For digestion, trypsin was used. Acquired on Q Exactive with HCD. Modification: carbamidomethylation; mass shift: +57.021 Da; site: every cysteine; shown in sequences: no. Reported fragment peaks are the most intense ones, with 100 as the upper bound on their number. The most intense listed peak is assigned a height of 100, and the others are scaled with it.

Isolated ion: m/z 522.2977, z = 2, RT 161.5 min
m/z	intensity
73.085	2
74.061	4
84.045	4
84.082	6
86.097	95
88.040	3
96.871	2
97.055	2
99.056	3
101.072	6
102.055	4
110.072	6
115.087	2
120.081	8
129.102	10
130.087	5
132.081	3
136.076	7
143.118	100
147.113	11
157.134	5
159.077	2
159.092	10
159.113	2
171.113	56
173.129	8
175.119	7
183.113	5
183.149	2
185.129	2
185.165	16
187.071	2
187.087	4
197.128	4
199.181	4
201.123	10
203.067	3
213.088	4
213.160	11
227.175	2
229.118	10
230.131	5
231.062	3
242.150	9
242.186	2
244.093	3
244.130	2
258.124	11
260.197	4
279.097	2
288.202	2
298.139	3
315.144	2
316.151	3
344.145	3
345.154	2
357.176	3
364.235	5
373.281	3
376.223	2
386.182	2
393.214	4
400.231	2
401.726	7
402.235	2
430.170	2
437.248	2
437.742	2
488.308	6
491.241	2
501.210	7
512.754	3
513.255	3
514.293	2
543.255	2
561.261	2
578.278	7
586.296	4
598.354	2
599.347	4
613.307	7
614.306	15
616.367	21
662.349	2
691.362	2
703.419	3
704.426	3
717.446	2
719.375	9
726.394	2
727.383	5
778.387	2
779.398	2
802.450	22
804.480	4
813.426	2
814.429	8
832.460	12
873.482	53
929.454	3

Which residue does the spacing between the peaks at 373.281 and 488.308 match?
Here the gap is 115.027, a match for aspartate (D) with its residue mass of 115.027.

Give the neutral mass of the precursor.
1042.581 Da, which is the difference m/z − 1.00728 multiplied by 2.

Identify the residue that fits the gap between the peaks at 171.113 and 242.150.
For a gap of 71.037, the match is alanine (A), with residue mass 71.037.

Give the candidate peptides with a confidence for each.
1. AVAWQDIIK (0.99)

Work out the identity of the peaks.
- 143.118: a2
- 86.097: immonium L/I
- 171.113: b2
- 873.482: y7
- 802.450: y6
- 616.367: y5
- 147.113: y1
- 258.124: int(AW)
- 201.123: int(DI-CO)
- 229.118: int(DI)
- 129.102: y1-H2O
- 159.092: immonium W
- 242.150: b3
- 501.210: int(AWQD)
- 401.726: y6++
- 488.308: y4
- 84.082: immonium K-NH3
- 101.072: immonium Q
- 230.131: int(AW-CO)
- 130.087: y1-NH3
- 393.214: y6-NH3++
- 260.197: y2
- 84.045: immonium Q-NH3
- 88.040: immonium D
- 357.176: int(QDI)
- 373.281: y3
- 244.093: int(QD)
- 437.248: y7++
- 543.255: int(WQDI)
- 430.170: int(WQD)
- 386.182: int(AWQ)
- 598.354: y5-H2O
- 242.186: y2-H2O
- 315.144: int(WQ)
Further peaks fit a co-eluting peptide: LLHPELVIDDASSLSDTQK [z=4] - b2 227.175, b3 364.235, y5 578.278, y6 691.362, b6 703.419